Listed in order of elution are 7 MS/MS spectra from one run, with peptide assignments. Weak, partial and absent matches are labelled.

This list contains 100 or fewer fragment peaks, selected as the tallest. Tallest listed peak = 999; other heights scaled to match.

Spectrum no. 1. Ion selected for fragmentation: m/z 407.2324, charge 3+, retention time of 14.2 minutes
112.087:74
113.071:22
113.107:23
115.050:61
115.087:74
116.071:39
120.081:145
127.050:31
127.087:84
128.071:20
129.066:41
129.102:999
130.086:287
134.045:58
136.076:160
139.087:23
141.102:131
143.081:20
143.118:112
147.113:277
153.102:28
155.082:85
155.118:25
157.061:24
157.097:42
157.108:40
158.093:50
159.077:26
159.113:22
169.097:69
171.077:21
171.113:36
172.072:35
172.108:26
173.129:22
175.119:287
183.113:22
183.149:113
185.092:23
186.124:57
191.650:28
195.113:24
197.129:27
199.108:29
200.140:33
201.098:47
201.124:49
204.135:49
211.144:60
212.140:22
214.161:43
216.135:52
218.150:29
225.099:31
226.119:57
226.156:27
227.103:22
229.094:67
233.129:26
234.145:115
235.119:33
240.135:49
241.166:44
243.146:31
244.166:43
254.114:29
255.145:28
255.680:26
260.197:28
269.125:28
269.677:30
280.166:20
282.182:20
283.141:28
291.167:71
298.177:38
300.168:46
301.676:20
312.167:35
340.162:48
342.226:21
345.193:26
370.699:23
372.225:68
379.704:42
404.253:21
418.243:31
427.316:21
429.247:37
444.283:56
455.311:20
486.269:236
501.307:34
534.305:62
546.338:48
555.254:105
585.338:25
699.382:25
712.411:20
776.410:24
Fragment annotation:
147.11 → y1
234.15 → y2
444.28 → y4
342.23 → b2
455.31 → b3
301.68 → b4^2+
345.19 → b5^2+
776.41 → b6
129.10 → y1-H2O
130.09 → y1-NH3
216.14 → y2-H2O
712.41 → b6-CH4SO
379.70 → b6-H2O^2+
427.32 → a3
112.09 → imm. R-NH3
Top candidate: RK[Carbamidomethyl]IM[Oxidation]SSPLSK, probability 75%

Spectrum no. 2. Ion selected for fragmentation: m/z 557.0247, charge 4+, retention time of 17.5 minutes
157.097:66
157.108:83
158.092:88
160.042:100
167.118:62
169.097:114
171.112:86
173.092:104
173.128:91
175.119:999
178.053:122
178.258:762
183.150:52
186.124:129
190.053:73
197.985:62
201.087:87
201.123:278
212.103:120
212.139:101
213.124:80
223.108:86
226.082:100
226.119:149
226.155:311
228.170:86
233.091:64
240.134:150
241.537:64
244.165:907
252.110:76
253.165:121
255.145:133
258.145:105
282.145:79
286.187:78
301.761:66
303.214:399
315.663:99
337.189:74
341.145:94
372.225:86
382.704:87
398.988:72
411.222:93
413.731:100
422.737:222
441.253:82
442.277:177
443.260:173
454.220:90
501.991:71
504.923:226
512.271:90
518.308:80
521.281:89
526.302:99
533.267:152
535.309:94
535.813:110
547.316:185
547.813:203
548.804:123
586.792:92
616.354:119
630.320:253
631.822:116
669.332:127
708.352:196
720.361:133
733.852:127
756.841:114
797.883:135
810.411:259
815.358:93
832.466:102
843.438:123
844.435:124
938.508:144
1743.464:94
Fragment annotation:
175.12 → y1
533.27 → y5
630.32 → y6
315.66 → y6^2+
441.25 → b5
669.33 → b14^2+
733.85 → b15^2+
797.88 → b16^2+
157.11 → y1-H2O
158.09 → y1-NH3
631.82 → b13-H2O^2+
Top candidate: RGVGADPEARAEAGEQPGTAER at M+1, probability 90%
Bond coverage: 6 of 21 | Protein match: Ribosomal RNA processing protein 1 homolog A (RRP1, P56182) | Residues: 394-415

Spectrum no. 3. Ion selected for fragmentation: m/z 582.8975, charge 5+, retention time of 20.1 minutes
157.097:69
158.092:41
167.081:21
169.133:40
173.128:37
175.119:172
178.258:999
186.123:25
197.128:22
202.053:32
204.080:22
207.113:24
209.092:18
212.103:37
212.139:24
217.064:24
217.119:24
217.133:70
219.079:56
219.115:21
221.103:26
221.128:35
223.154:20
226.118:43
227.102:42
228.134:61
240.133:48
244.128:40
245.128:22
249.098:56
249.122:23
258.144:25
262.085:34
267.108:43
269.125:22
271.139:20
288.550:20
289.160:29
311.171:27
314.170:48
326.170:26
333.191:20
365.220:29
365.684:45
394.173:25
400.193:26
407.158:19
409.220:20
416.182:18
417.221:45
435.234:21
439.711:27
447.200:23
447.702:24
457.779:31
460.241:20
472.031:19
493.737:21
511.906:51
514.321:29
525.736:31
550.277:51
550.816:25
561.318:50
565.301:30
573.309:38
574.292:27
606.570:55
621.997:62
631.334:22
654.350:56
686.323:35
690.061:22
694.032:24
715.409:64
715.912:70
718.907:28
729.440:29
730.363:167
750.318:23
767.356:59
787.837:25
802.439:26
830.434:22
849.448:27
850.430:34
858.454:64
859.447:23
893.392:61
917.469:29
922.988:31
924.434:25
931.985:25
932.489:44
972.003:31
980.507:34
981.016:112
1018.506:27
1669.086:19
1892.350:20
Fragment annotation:
175.12 → y1
729.44 → y6
365.22 → y6^2+
457.78 → y8^2+
514.32 → y9^2+
715.41 → y12^2+
858.45 → y16^2+
931.99 → y17^2+
980.51 → y18^2+
157.10 → b2
228.13 → b3
158.09 → y1-NH3
849.45 → y16-H2O^2+
922.99 → y17-H2O^2+
972.00 → y18-NH3^2+
311.17 → b4-CH4SO
715.91 → y12^2+ 13C
932.49 → y17^2+ 13C
Top candidate: GVAM[Oxidation]NPVEHPFGGGN[Deamidated]HQHIGKPSTIRR, probability 80%; or GVAM[Oxidation]NPVEHPFGGGNHQ[Deamidated]HIGKPSTIRR, probability 10%
These differ only in where the modification sits.
Protein match: Large ribosomal subunit protein uL2 (RPL8, P62917) | Residues: 201-227

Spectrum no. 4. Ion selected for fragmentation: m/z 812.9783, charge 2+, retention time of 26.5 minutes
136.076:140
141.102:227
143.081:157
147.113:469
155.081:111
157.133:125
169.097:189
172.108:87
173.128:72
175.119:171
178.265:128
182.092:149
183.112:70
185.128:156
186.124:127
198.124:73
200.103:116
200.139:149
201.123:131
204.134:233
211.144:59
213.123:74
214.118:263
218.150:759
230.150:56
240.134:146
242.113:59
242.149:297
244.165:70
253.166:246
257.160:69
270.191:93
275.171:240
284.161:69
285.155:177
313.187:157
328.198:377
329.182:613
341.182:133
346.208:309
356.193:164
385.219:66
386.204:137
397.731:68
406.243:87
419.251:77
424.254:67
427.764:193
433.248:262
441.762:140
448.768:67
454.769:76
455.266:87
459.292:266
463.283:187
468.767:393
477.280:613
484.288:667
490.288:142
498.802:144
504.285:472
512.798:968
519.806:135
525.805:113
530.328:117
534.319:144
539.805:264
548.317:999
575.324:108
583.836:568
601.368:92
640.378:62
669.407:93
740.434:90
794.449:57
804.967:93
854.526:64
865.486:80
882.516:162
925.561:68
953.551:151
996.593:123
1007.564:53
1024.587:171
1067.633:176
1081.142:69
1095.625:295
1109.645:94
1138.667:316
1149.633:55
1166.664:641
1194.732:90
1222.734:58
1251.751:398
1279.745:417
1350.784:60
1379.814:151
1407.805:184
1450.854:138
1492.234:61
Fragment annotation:
147.11 → y1
218.15 → y2
346.21 → y3
459.29 → y4
530.33 → y5
601.37 → y6
270.19 → b2
484.29 → b4
669.41 → b5
740.43 → b6
882.52 → b8
441.76 → b8^2+
953.55 → b9
477.28 → b9^2+
1024.59 → b10
512.80 → b10^2+
1095.63 → b11
548.32 → b11^2+
1166.66 → b12
583.84 → b12^2+
1279.75 → b13
640.38 → b13^2+
1407.81 → b14
200.14 → y2-H2O
201.12 → y2-NH3
328.20 → y3-H2O
329.18 → y3-NH3
253.17 → b2-NH3
794.45 → b7-NH3
865.49 → b8-NH3
433.25 → b8-NH3^2+
468.77 → b9-NH3^2+
1007.56 → b10-NH3
504.29 → b10-NH3^2+
539.81 → b11-NH3^2+
1149.63 → b12-NH3
575.32 → b12-NH3^2+
854.53 → a8
925.56 → a9
996.59 → a10
1067.63 → a11
1138.67 → a12
1251.75 → a13
1379.81 → a14
143.08 → int AA
157.13 → int AL-CO
172.11 → int QA-CO
185.13 → int AL
200.10 → int QA
214.12 → int AAA
242.15 → int LQ
257.16 → int K[Carbamidomethyl]A
285.16 → int AAAA
313.19 → int ALQ
Top candidate: LRVDK[Carbamidomethyl]AAAAAAALQAK, probability 90%
Bond coverage: 12 of 15 | Protein match: Large ribosomal subunit protein uL4 (RPL4, P36578) | Residues: 349-364

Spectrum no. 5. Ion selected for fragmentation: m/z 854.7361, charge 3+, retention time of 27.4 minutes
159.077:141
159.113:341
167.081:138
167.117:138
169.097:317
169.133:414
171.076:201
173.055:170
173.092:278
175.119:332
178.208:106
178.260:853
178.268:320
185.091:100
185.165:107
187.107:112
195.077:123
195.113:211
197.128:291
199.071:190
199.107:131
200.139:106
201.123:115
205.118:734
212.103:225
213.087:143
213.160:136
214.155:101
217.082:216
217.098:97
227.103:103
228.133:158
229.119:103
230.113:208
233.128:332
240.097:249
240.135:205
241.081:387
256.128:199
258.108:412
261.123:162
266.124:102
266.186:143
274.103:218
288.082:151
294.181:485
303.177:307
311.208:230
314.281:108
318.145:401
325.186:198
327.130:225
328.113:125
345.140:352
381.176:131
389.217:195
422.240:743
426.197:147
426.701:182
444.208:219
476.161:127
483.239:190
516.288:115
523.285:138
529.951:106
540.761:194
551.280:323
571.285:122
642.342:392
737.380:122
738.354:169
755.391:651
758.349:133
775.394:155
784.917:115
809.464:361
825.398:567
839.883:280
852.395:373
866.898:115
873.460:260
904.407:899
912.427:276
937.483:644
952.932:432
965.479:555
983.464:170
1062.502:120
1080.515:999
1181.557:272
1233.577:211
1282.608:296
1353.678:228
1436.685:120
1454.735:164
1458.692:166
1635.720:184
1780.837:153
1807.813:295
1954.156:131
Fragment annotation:
205.12 → y2
755.39 → y7
173.09 → b2
230.11 → b3
345.14 → b4
1458.69 → b14
758.35 → b15^2+
839.88 → b16^2+
1807.81 → b17
904.41 → b17^2+
952.93 → b18^2+
187.11 → y2-H2O
444.21 → y4-H2O
737.38 → y7-H2O
212.10 → b3-H2O
327.13 → b4-H2O
274.10 → int TGD
294.18 → int PPV
325.19 → int PVQ
422.24 → int PPVQ
551.28 → int PPVQE
Top candidate: ATGDETGAK[Carbamidomethyl]VERADGYEPPVQESV, probability 20%; or ATGDETGAKVE[Carbamidomethyl]RADGYEPPVQESV, probability 5%; or ATGDE[Carbamidomethyl]TGAKVERADGYEPPVQESV, probability 5%
These differ only in where the modification sits.

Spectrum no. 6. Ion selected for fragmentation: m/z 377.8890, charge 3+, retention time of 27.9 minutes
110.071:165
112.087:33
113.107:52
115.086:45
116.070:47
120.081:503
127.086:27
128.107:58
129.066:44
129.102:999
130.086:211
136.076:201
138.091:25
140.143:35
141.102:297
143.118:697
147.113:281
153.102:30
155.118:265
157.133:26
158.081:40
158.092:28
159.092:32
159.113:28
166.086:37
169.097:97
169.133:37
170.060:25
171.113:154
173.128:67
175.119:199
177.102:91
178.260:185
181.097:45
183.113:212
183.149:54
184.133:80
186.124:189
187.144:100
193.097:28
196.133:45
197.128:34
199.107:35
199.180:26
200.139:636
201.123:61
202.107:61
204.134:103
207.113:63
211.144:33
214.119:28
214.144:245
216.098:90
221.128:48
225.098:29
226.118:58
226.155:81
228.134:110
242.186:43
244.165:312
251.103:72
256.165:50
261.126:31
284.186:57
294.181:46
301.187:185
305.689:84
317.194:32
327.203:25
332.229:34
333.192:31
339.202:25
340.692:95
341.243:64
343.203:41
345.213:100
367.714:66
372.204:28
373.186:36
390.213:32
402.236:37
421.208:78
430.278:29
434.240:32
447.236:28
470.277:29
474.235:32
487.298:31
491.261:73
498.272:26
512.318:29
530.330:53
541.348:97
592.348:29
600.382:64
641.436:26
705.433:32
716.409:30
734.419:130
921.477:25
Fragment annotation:
147.11 → y1
244.17 → y2
345.21 → y3
530.33 → y4
339.20 → y5^2+
734.42 → y6
367.71 → y6^2+
228.13 → b2
129.10 → y1-H2O
130.09 → y1-NH3
226.16 → y2-H2O
327.20 → y3-H2O
512.32 → y4-H2O
716.41 → y6-H2O
200.14 → a2
390.21 → int GFK[Carbamidomethyl]
434.24 → int FK[Carbamidomethyl]T
491.26 → int GFK[Carbamidomethyl]T
120.08 → imm. F
Top candidate: NIGLGFK[Carbamidomethyl]TPK, probability 75%

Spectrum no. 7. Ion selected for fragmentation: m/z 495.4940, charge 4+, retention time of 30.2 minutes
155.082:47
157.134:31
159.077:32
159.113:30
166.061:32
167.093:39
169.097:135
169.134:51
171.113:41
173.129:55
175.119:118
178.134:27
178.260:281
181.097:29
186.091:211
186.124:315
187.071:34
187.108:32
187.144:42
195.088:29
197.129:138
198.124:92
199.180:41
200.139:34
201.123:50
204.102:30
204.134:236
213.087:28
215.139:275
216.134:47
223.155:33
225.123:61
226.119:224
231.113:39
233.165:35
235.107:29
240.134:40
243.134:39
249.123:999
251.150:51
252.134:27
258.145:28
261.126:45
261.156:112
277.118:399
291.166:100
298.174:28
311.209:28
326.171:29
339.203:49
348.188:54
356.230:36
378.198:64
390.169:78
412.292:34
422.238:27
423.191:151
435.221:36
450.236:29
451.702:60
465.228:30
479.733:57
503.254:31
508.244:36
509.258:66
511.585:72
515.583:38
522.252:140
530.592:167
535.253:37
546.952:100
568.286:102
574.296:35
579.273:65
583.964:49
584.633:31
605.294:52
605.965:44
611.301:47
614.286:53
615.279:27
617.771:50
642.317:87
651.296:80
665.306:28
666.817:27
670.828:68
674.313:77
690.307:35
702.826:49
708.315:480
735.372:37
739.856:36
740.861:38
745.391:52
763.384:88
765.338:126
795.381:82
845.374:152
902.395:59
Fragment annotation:
204.13 → y2
291.17 → y3
378.20 → y4
465.23 → y5
522.25 → y6
651.30 → y7
708.32 → y8
845.37 → y9
423.19 → y9^2+
479.73 → y10^2+
617.77 → y12^2+
674.31 → y13^2+
511.59 → y14^3+
795.38 → y15^2+
530.59 → y15^3+
568.29 → y16^3+
611.30 → y17^3+
277.12 → b2
186.12 → y2-H2O
187.11 → y2-NH3
690.31 → y8-H2O
535.25 → y11-H2O^2+
642.32 → y13-CH4SO^2+
665.31 → y13-H2O^2+
763.38 → y15-CH4SO^2+
249.12 → a2
159.08 → int GE-CO
167.09 → int HG-CO
171.11 → int LG
187.07 → int GE
195.09 → int HG
215.14 → int EL-CO
223.16 → int LH-CO
225.12 → int EL-H2O
243.13 → int EL
251.15 → int LH
261.13 → int LM[Oxidation]
356.23 → int LGK[Carbamidomethyl]
390.17 → int LM[Oxidation]E
503.25 → int LM[Oxidation]EL
Top candidate: FELGK[Carbamidomethyl]LM[Oxidation]ELHGEGSSSGK, probability 70%

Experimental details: The sample was taken from Homo sapiens. Sample conditions: strain: HEK293T expressing RUNX1-Clu-Myc; genotype: overexpression of RUNX1-Clu-Myc; treatment: MG132 then Lanatoside C; dose: MG132 5 µM; time: MG132 1 h, then Lanatoside C 6 h. The proteins had been digested by trypsin. MS instrument: Orbitrap Fusion Lumos | fragmentation: HCD.